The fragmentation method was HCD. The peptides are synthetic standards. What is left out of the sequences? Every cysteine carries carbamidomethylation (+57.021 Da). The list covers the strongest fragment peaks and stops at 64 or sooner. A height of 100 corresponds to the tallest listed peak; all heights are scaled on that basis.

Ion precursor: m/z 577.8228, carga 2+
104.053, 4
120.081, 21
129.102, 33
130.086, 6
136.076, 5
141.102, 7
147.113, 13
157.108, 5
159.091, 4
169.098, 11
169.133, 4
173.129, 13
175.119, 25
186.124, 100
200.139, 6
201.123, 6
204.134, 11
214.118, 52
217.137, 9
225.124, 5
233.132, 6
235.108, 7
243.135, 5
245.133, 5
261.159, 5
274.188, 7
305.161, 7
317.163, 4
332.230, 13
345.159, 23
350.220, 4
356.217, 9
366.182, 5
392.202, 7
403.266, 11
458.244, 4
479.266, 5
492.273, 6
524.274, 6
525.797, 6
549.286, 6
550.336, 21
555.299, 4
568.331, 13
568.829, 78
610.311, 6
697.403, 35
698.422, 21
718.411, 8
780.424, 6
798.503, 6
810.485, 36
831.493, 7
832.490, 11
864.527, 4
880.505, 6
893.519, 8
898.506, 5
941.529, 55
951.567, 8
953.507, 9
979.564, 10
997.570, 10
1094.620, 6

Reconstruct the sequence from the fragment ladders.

The neutral mass of the precursor (m/z 577.8228, 2+) is 1153.631 Da.

The y series is read from the C-terminus and starts from water plus a proton (19.018):
y1 147.113: +128.095 = K
y2 204.134: +57.021 = G
y3 332.230: +128.096 = K
y4 403.266: +71.036 = A
y5 550.336: +147.070 = F
y6 697.403: +147.067 = F
y7 810.485: +113.082 = L/I
y8 941.529: +131.044 = M
MH+ exceeds the last y ion by 213.11, corresponding to tentatively G + R, or N + V, order unknown

b ions read from the N-terminal end; the starting point is a proton (1.007):
b2 214.118: +213.111 = tentatively G + R, or N + V, order unknown
b3 345.159: +131.041 = M
b4 458.244: +113.085 = L/I

What the steps support is [gap 213.111]MLFFAKGK; they leave the rest open. Each L may be isoleucine.

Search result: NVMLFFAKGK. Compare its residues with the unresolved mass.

213.111 Da is NV, whose residues add up to 213.111.
Whole peptide: calculated 1153.632 Da, measured 1153.631.

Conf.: very high
Marked peaks: imm M at 104.053, imm F at 120.081, y1-H2O at 129.102, y1-NH3 at 130.086, y1 at 147.113, a2 at 186.124, internal-AK at 200.139, y2 at 204.134, b2 at 214.118, internal-ML-CO at 217.137, internal-ML at 245.133, internal-LF at 261.159, a3 at 317.163, y3 at 332.230, b3 at 345.159, internal-FFA at 366.182, internal-MLF at 392.202, y4 at 403.266, b4 at 458.244, internal-LFFA at 479.266, y5 at 550.336, y6 at 697.403, y7 at 810.485, y8 at 941.529